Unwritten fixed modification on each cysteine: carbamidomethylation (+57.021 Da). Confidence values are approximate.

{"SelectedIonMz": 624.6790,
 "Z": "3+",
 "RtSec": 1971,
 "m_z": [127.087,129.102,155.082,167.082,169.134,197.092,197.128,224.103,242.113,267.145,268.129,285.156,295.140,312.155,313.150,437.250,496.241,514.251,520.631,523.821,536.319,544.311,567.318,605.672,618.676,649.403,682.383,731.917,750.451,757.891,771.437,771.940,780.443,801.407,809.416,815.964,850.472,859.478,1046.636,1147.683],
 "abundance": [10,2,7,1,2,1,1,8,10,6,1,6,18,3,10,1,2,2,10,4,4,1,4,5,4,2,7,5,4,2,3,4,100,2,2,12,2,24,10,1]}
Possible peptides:
#1 GPSAPVDTTPAKTIVVYR (confident)
Theoretical neutral mass: 1871.0153 Da
Identified fragments:
| m/z | ion |
|---|---|
| 437.250 | y3 +VYR |
| 536.319 | y4 +V |
| 649.403 | y5 +I |
| 750.451 | y6 +T |
| 1046.636 | y9 +PAK |
| 523.821 | y9++ |
| 1147.683 | y10 +T |
| 682.383 | y12++ +DT |
| 731.917 | y13++ +V |
| 780.443 | y14++ +P |
| 815.964 | y15++ +A |
| 544.311 | y15+++ |
| 859.478 | y16++ +S |
| 605.672 | y17+++ +P |
| 155.082 | b2 +GP |
| 242.113 | b3 +S |
| 313.150 | b4 +A |
| 771.437 | y14-H2O++ |
| 850.472 | y16-H2O++ |
| 224.103 | b3-H2O |
| 295.140 | b4-H2O |
| 127.087 | a2 |
| 285.156 | a4 |
| 618.676 | p-H2O+++ |
| 169.134 | int. PV-CO |
| 197.128 | int. PV |
| 312.155 | int. PVD |
| 514.251 | int. PVDTT |
| 771.940 | y14-H2O++ isotope |

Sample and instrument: Conditions of this sample: run type: standard. Fragmented using HCD. The peptides are synthetic standards.